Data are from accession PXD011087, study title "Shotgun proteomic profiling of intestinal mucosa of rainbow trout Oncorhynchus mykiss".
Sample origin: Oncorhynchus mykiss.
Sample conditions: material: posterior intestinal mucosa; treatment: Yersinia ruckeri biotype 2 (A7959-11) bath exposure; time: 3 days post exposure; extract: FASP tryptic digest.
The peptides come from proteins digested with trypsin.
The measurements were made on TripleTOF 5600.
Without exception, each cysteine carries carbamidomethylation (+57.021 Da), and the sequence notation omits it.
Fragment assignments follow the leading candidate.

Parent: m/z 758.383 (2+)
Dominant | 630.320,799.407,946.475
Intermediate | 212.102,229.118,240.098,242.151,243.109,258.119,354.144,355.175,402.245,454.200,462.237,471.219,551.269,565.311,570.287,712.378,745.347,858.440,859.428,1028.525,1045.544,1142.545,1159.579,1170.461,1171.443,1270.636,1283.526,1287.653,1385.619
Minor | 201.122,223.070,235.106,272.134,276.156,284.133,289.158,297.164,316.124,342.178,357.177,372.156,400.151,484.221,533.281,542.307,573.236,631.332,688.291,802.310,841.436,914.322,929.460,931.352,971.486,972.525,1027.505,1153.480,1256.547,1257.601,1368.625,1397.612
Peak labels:
946.475 → y7
799.407 → y6
1159.579 → y9
1045.544 → y8
1287.653 → y10
565.311 → y4
712.378 → y5
471.219 → b4
243.109 → int QN
229.118 → b2
570.287 → b5
1028.525 → y8-NH3
402.245 → y3
1270.636 → y10-NH3
272.134 → y2-NH3
201.122 → a2
342.178 → int QNV
357.177 → b3
929.460 → y7-NH3
289.158 → y2
235.106 → int FS
Proposed sequence: VEQNVFSFYLNR (very strong)
PTMs: none | Formula: C70H102N18O20 | Matched intensity: 51% | Backbone bonds with an ion: 9 of 11 | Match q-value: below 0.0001 | Neutral mass: 1514.751 Da | Residues whose order the peaks leave open: V1-E2, N11-R12